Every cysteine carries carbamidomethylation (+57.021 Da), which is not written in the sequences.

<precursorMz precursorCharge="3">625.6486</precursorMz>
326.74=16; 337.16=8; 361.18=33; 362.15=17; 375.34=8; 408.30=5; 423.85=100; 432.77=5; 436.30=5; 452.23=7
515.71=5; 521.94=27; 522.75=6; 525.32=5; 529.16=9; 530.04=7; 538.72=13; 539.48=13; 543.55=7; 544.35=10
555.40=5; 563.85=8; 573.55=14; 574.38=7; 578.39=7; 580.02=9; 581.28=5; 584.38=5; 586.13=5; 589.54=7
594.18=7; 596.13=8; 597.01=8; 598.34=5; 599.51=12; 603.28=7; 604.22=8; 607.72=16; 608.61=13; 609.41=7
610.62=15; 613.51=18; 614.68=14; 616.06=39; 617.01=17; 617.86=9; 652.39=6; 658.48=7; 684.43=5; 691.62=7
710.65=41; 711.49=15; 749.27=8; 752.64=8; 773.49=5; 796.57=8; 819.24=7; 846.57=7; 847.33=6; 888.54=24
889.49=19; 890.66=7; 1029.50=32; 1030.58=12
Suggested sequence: LCEETGEPLPPPPPVSR [90%]
PTMs: only the fixed ones | Elemental formula: C82H131N21O27S | Monoisotopic mass: 1873.9244 Da | Share of listed intensity explained: 30% | Backbone bonds with an ion: 6 of 16 | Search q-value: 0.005 | Protein match: Uncharacterized protein (Tb11.01.6620, Q381T7) | Neutral mass: 1873.924 Da | Order not shown by the fragments: L1-E7, P8-L9, V15-R17
Fragment annotation:
326.74=16 y6²⁺; 337.16=8 unassigned; 361.18=33 y3; 362.15=17 unassigned; 375.34=8 y7²⁺ or a3; 408.30=5 unassigned; 423.85=100 y8²⁺; 432.77=5 unassigned; 436.30=5 unassigned; 452.23=7 unassigned
515.71=5 unassigned; 521.94=27 unassigned; 522.75=6 unassigned; 525.32=5 unassigned; 529.16=9 y10²⁺; 530.04=7 unassigned; 538.72=13 unassigned; 539.48=13 unassigned; 543.55=7 unassigned; 544.35=10 unassigned
555.40=5 y5; 563.85=8 b10²⁺; 573.55=14 unassigned; 574.38=7 unassigned; 578.39=7 unassigned; 580.02=9 unassigned; 581.28=5 unassigned; 584.38=5 unassigned; 586.13=5 unassigned; 589.54=7 unassigned
594.18=7 unassigned; 596.13=8 unassigned; 597.01=8 unassigned; 598.34=5 unassigned; 599.51=12 unassigned; 603.28=7 unassigned; 604.22=8 unassigned; 607.72=16 unassigned; 608.61=13 unassigned; 609.41=7 unassigned
610.62=15 unassigned; 613.51=18 unassigned; 614.68=14 unassigned; 616.06=39 unassigned; 617.01=17 unassigned; 617.86=9 unassigned; 652.39=6 y6; 658.48=7 unassigned; 684.43=5 unassigned; 691.62=7 unassigned
710.65=41 unassigned; 711.49=15 unassigned; 749.27=8 unassigned; 752.64=8 unassigned; 773.49=5 unassigned; 796.57=8 unassigned; 819.24=7 b7; 846.57=7 y8; 847.33=6 unassigned; 888.54=24 unassigned
889.49=19 unassigned; 890.66=7 unassigned; 1029.50=32 b9; 1030.58=12 b9 M+1

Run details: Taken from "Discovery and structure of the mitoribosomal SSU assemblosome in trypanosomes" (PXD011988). Sampled organism(s): Trypanosoma brucei brucei TREU927. Reduction (TCEP), alkylation (iodoacetamide), Lys-C and trypsin digestion, Sep-Pak tC18 cleanup; LC-MS/MS on LTQ Orbitrap Elite, 120,000 resolution MS1, ion trap fragmentation. Sample conditions: strain: TREU927; material: affinity-purified mitoribosomal small subunit assembly intermediate. The protein sample was treated with trypsin for digestion. Spectra were acquired on LTQ Orbitrap Elite. Fragment tolerance: 0.5 m/z.